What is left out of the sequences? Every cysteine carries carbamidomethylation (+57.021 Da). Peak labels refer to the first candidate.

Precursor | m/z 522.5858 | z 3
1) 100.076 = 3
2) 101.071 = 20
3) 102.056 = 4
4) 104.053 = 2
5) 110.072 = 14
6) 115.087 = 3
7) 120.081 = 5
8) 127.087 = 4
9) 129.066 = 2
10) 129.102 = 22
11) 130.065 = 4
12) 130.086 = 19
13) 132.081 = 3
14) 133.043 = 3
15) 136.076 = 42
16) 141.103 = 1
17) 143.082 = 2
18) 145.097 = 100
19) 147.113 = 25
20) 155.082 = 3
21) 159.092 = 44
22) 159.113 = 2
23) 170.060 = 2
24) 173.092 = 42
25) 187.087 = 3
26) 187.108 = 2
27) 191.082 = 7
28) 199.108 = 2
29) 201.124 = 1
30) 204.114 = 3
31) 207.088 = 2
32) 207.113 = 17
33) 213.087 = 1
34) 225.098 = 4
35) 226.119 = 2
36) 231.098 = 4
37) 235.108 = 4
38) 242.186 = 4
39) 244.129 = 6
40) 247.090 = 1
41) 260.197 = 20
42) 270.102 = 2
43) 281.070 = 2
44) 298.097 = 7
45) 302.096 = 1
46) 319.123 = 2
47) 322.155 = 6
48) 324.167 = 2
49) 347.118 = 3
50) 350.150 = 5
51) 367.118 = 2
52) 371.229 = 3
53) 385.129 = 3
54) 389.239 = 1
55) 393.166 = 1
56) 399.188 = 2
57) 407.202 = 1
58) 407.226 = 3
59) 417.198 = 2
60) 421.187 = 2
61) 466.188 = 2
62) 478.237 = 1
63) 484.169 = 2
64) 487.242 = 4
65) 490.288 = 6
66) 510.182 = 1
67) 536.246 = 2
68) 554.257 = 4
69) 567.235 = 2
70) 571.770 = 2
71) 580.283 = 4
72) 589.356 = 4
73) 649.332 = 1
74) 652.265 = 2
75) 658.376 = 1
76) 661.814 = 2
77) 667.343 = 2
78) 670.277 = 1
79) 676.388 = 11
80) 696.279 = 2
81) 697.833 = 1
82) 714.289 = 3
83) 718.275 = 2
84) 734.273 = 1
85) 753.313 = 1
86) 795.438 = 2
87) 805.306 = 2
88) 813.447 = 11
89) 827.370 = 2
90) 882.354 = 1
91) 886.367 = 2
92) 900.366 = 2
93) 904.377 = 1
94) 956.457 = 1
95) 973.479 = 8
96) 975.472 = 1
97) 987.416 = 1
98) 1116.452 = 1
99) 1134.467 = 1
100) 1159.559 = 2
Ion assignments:
* 102.056 = imm E
* 110.072 = imm H
* 115.087 = int AA-CO
* 129.102 = y1-H2O
* 130.086 = y1-NH3
* 133.043 = imm C(cam)
* 136.076 = imm Y
* 143.082 = int AA
* 145.097 = a2
* 147.113 = y1
* 155.082 = b2-H2O
* 159.092 = imm W
* 159.113 = int SV-CO
* 173.092 = b2
* 187.108 = int SV
* 201.124 = int VT
* 207.088 = int HS-H2O
* 207.113 = int AY-CO
* 213.087 = int TE-H2O
* 225.098 = int HS
* 226.119 = b3-H2O
* 231.098 = int TE
* 235.108 = int AY
* 242.186 = y2-H2O
* 244.129 = b3
* 260.197 = y2
* 270.102 = int CH-CO
* 298.097 = int CH
* 319.123 = int WC-CO
* 322.155 = int YW-CO
* 324.167 = int HSV
* 347.118 = int WC
* 350.150 = int YW
* 367.118 = int CHS-H2O
* 371.229 = y3-H2O
* 385.129 = int CHS
* 389.239 = y3
* 407.226 = y7 2+
* 417.198 = int SVTE
* 421.187 = int AYW
* 478.237 = y8-H2O 2+
* 487.242 = y8 2+
* 490.288 = y4
* 510.182 = int YWC
* 571.770 = y9-NH3 2+
* 580.283 = y9 2+
* 589.356 = y5
* 658.376 = y6-H2O
* 661.814 = y10 2+
* 676.388 = y6
* 795.438 = y7-H2O
* 813.447 = y7
* 956.457 = y8-NH3
* 973.479 = y8
* 1159.559 = y9
Interpretation: TAAYWCHSVTELK
Confidence: 99%
Modified residues: only the fixed ones
Matched intensity: 82%
Bond coverage: 11 of 12
Protein match: Dihydropyrimidine dehydrogenase [NADP(+)] (Dpyd, Q8CHR6)
Residues: 617-629

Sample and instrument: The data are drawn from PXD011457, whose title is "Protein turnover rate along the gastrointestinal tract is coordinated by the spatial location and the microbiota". The sample derives from Mus musculus. Recorded for this sample: fraction: SAX fraction pH 3. Digest: trypsin. Method used for fragmentation: HCD.